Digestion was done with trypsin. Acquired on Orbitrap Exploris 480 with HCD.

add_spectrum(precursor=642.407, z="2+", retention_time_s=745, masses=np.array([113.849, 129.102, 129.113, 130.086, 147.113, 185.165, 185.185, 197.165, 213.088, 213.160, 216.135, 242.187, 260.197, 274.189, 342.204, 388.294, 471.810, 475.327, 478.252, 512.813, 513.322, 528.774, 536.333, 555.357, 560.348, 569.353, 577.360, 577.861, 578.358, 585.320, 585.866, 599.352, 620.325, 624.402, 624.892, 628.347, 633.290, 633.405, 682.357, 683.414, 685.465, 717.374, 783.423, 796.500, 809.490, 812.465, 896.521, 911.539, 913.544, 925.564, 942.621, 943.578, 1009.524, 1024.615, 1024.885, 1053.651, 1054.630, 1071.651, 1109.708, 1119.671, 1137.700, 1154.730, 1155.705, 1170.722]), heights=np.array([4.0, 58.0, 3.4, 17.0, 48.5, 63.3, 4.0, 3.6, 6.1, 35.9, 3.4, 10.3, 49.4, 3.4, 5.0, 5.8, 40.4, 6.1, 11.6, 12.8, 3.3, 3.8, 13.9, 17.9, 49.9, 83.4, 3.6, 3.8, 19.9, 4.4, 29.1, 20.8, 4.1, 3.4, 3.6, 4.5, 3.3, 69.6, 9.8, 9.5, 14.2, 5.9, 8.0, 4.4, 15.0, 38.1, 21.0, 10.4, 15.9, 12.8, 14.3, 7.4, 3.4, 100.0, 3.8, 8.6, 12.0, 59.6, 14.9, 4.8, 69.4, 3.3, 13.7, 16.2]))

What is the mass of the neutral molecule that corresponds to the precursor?
Multiplying (m/z − 1.00728) by 2 gives a neutral mass of 1282.799 Da.

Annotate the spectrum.
y1 +K at 147.113; y2 +L at 260.197; y3 +K at 388.294; y4 +S at 475.327; y6 +PL at 685.465; y8 +TR at 942.621; y8 2+ at 471.810; y9 +E at 1071.651; y9 2+ at 536.333; y10 +V at 1170.722; y10 2+ at 585.866; b2 +IV at 213.160; b3 +E at 342.204; b5 +TR at 599.352; b7 +PL at 809.490; b8 +S at 896.521; b9 +K at 1024.615; b9 2+ at 512.813; b10 +L at 1137.700; b10 2+ at 569.353; y1-H2O at 129.102; y1-NH3 at 130.086; y2-H2O at 242.187; y9-H2O at 1053.651; y9-NH3 at 1054.630; b10-H2O 2+ at 560.348; a2 at 185.165; a10 at 1109.708; p-H2O 2+ at 633.405; internal-SK at 216.135; imm(R) at 129.113

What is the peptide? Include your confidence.
IVETRPLSKLK
ID confidence: 99%

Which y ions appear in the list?
y1, y2, y3, y4, y6, y8, y9 and y10.

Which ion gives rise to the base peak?
m/z 1024.615 = b9; the first 9 residues (IVETRPLSK), charge 1+.